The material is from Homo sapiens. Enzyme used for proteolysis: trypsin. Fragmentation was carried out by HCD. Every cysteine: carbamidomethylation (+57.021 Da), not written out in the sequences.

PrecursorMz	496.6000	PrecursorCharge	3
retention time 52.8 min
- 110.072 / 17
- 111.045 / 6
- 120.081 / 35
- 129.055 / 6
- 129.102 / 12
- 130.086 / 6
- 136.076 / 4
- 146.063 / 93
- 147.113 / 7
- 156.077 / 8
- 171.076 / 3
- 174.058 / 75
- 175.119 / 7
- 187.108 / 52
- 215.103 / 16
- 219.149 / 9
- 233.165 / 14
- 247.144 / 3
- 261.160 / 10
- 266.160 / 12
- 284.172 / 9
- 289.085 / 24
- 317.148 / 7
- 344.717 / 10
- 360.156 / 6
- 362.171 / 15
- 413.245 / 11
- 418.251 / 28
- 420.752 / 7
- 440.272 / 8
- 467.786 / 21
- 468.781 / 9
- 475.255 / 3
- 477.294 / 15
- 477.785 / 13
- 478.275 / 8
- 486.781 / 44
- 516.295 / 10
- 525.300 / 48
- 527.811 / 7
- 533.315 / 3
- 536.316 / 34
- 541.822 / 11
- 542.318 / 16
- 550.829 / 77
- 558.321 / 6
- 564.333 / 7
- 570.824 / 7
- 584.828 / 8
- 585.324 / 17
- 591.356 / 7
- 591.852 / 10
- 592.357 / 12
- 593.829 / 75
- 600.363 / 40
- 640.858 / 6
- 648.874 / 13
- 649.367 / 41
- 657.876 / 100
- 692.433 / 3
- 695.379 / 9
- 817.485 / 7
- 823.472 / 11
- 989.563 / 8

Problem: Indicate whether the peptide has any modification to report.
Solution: Yes, record acetylation on the N-terminus.

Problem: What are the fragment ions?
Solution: y1+ (147.113); y2+ (284.172); y3+ (440.272); y6++ (420.752); y7++ (477.294); y8++ (550.829); y9++ (600.363); y10++ (657.876); b1+ (174.058); b2+ (289.085); y1-H2O+ (129.102); y1-NH3+ (130.086); y2-H2O+ (266.160); y5-NH3+ (692.433); y6-NH3+ (823.472); y7-NH3++ (468.781); y8-NH3++ (542.318); y9-NH3++ (591.852); y10-H2O++ (648.874); y10-NH3++ (649.367); a1+ (146.063); a3+ (360.156); int DV-CO (187.108); int DV (215.103); int VF-CO (219.149); int FL-CO (233.165); int VF (247.144); int FL (261.160); int DVF (362.171); int DVFL (475.255); immonium H (110.072); immonium F (120.081); y9-NH3++ isotope (592.357)

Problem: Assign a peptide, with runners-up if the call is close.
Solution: (+42.01)-MDVFLMIRRHK (confidence 90%)

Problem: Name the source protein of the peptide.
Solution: Elongin-B (ELOB, Q15370), residues 1 to 11.

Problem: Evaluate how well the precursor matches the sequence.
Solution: Calculated m/z: 496.6040; error: -8.0 ppm.